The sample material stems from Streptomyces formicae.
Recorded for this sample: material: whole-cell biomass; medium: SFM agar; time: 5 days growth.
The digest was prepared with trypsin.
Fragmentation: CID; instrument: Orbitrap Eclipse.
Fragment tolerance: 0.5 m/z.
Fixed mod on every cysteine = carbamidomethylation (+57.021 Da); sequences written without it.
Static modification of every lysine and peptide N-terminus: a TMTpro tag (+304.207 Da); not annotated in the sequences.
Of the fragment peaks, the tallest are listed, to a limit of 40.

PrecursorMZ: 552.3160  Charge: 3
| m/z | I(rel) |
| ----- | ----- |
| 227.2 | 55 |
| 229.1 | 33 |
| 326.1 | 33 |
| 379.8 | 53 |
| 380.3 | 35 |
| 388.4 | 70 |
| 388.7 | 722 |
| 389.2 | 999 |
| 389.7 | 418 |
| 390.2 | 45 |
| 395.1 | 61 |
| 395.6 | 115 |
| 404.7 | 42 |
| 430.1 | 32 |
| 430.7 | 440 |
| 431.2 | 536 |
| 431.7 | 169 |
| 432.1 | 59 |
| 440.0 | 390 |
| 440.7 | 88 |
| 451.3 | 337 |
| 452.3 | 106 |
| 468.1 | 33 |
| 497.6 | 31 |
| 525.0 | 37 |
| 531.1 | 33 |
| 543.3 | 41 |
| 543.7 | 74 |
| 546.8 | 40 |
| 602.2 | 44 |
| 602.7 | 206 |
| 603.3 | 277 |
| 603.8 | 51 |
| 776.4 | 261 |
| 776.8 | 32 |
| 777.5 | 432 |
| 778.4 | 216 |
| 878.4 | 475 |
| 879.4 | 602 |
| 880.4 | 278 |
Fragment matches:
389.2 → y4++ or b4++
440.0 → y5++ or b5++
451.3 → y1
603.3 → b8++
777.5 → y4
778.4 → y4 M+1
878.4 → b5 or y5
Ranking:
1) M[+15.9949]PVETPTQK (confident)
Formula: C60[13C]14H125N13[15N]4O22S | Calculated monoisotopic mass: 1653.9257 Da | Mass error: +0.3 ppm | Backbone bonds with an ion: 2 of 8 | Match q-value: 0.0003 | Protein: Class II aldolase/adducin family protein (J4032_04195, A0ABY3X0P0) | Position in protein: 1-9